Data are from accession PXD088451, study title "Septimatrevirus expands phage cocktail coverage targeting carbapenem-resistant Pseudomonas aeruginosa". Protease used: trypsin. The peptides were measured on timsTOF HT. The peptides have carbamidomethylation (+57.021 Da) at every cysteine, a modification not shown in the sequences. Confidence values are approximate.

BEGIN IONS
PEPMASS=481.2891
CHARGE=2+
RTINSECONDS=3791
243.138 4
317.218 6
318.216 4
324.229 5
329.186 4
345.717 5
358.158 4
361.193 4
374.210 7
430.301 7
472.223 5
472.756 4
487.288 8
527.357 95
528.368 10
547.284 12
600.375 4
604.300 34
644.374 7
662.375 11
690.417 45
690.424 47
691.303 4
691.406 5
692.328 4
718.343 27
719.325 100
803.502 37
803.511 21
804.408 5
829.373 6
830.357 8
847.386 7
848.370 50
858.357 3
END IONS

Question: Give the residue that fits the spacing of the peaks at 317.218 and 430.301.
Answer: The gap equals 113.083 and corresponds to leucine or isoleucine (L/I), which has a residue mass of 113.084.

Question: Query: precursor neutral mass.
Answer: Neutral mass: 960.564 Da; formula: (m/z − 1.00728) × 2.

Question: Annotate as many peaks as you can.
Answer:
317.218: y3
430.301: y4
527.357: y5
690.417: y6
345.717: y6^2
803.502: y7
324.229: internal PLI
374.210: internal LYP
487.288: internal LYPL

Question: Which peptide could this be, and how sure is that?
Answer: SALYPLIGK (0.99)

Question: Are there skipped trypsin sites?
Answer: None.

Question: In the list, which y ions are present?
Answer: y3, y4, y5, y6 and y7.